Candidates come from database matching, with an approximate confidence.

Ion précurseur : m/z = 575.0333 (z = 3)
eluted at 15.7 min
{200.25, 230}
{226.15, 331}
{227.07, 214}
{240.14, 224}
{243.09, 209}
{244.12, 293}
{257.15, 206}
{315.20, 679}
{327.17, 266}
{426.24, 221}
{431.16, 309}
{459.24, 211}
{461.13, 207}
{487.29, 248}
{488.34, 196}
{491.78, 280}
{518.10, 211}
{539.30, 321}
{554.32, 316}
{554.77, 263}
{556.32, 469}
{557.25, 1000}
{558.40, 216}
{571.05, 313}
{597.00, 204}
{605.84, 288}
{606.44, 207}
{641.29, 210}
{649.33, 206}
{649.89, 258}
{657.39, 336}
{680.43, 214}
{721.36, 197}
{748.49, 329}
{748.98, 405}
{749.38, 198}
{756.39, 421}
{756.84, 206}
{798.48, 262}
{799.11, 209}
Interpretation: KVVVSPTKKVAVATPAK
How sure: 99%
Modified residues: none; Calculated mass: 1722.0767 Da; Error: +0.8 ppm; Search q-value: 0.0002; From protein: Nucleolin (NCL, P19338); Position in protein: 63-79; Residues the ladder does not order: T7-K9, A11-V12, A13-T14, P15-K17
Annotated peaks: y5²⁺ at 244.12; b5²⁺ at 257.15; y3 at 315.20; b3 at 327.17; b4 at 426.24; y5 at 487.29; y11²⁺ at 557.25; y12-H2O²⁺ at 597.00; y12²⁺ at 605.84; y13²⁺ at 649.89; y7 at 657.39; y15²⁺ at 748.49; y8 at 756.39; y16²⁺ at 798.48

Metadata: This one is from Homo sapiens. Sample conditions: strain: HEK293A; material: cells; genotype: co-transfected NTD-RRP1B and CTD-PP1g split TurboID; treatment: biotin labeling; time: 4 h biotin labeling; extract: streptavidin affinity purification, on-bead digestion. enzyme=trypsin. Precursors were fragmented using HCD; instrument: LTQ Orbitrap. Fragment tolerance: 0.5 m/z.